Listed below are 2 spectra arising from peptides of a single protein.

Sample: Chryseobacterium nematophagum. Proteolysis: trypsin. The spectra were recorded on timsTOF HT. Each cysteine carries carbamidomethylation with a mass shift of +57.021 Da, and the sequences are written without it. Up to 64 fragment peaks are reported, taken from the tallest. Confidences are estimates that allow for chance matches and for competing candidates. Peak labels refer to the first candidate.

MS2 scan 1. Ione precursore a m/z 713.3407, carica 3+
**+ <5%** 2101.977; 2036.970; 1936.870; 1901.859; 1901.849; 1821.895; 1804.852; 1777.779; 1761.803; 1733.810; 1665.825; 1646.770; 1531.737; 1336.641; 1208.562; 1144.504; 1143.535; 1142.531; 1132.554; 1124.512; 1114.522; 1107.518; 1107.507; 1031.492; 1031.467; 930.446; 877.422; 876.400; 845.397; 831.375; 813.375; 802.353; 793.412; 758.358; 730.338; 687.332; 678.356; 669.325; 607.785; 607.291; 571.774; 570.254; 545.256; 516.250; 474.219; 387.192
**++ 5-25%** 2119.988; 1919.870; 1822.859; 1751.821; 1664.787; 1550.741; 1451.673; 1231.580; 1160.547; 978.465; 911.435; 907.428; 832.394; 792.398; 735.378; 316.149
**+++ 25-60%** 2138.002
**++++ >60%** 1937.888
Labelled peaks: 678.356: y(6); 735.378: y(7); 792.398: y(8); 907.428: y(9); 978.465: y(10); 1107.507: y(11); 1208.562: y(12); 1336.641: y(13); 1451.673: y(14); 1550.741: y(15); 1664.787: y(16); 1751.821: y(17); 876.400: y(17)²⁺; 1822.859: y(18); 1937.888: y(19); 2036.970: y(20); 316.149: b(3); 387.192: b(4); 474.219: b(5); 687.332: b(7); 802.353: b(8); 930.446: b(9); 1031.492: b(10); 516.250: b(10)²⁺; 1160.547: b(11); 1231.580: b(12); 545.256: y(11)-H2O²⁺; 1646.770: y(16)-H2O; 1733.810: y(17)-H2O; 1804.852: y(18)-H2O; 1919.870: y(19)-H2O; 570.254: b(6)-H2O; 669.325: b(7)-H2O; 1142.531: b(11)-H2O; 571.774: b(11)-H2O²⁺; 607.291: b(12)-H2O²⁺; 607.785: b(12)-NH3²⁺; 1132.554: a(11); 2138.002: precursor; 1143.535: b(11)-H2O+i
Peptide: TVDASNVDKTEAN[Deamidated]GGGNFVNK
Confidence: 0.99

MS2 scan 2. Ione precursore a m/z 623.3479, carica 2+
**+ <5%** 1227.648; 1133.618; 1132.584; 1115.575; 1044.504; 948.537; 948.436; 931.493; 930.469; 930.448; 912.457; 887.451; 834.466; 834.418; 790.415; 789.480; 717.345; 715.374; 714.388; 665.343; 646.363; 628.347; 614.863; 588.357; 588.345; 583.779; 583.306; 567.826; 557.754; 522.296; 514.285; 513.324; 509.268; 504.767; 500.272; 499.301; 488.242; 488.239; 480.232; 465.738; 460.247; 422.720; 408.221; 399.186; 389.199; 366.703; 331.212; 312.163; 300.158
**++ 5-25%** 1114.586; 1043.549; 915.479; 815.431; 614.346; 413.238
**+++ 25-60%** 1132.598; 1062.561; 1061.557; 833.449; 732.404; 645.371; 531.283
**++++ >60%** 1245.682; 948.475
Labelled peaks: 331.212: y(3); 460.247: y(4); 588.345: y(5); 645.371: y(6); 732.404: y(7); 366.703: y(7)²⁺; 833.449: y(8); 948.475: y(9); 1061.557: y(10); 531.283: y(10)²⁺; 1132.598: y(11); 413.238: b(4); 514.285: b(5); 915.479: b(9); 628.347: y(6)-NH3; 714.388: y(7)-H2O; 715.374: y(7)-NH3; 815.431: y(8)-H2O; 408.221: y(8)-H2O²⁺; 930.469: y(9)-H2O; 465.738: y(9)-H2O²⁺; 1043.549: y(10)-H2O; 1114.586: y(11)-H2O; 1115.575: y(11)-NH3; 583.306: b(6)-H2O; 614.346: precursor-H2O²⁺; 1245.682: precursor
Peptide: IALDTSGKEVGR
Confidence: 0.99

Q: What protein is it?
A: T9SS C-terminal target domain-containing protein (D1632_04700, A0A3M7LCL1).

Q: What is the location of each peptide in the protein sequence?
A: TVDASNVDKTEANGGGNFVNK (72-92), IALDTSGKEVGR (416-427).

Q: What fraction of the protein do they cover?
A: They cover 33 of 653 residues (5%).